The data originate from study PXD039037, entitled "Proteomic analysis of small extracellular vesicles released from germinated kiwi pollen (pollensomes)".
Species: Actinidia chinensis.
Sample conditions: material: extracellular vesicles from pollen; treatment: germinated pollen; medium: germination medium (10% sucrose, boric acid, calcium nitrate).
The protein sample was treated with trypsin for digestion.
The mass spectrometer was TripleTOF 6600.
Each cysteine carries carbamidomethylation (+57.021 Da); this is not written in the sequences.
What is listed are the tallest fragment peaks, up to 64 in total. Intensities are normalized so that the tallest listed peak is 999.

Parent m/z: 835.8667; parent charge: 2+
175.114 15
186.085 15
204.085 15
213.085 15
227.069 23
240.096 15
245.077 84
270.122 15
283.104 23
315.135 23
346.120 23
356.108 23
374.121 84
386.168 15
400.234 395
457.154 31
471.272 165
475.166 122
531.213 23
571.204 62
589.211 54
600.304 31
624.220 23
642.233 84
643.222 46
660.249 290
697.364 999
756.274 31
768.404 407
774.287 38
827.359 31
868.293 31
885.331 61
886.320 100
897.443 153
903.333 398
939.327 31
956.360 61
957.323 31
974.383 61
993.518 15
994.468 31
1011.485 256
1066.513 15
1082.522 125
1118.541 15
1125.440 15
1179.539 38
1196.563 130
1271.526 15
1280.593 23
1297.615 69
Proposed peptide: [Acetyl]-SDETNANEAPEAPQR [firm, 99%]
Modifications: acetylation on the N-terminus
Elemental formula: C66H103N21O30
Error: +0.5 ppm
Bonds covered: 11 of 14
Neutral mass: 1669.719 Da
Order not shown by the fragments: S1-D2, P13-R15
Annotated peaks: y3 400.234, y4 471.272, y5 600.304, y6 697.364, y7 768.404, y8 897.443, y9 1011.485, y10 1082.522, y11 1196.563, y12 1297.615, b2 245.077, b3 374.121, b4 475.166, b5 589.211, b6 660.249, b7 774.287, b8 903.333, b9 974.383, y9-NH3 994.468, y11-NH3 1179.539, y12-NH3 1280.593, b2-H2O 227.069, b3-H2O 356.108, b4-H2O 457.154, b5-H2O 571.204, b6-H2O 642.233, b6-NH3 643.222, b7-H2O 756.274, b8-H2O 885.331, b9-H2O 956.360, a3 346.120, prec-NH3++ 827.359, internal ANEA 386.168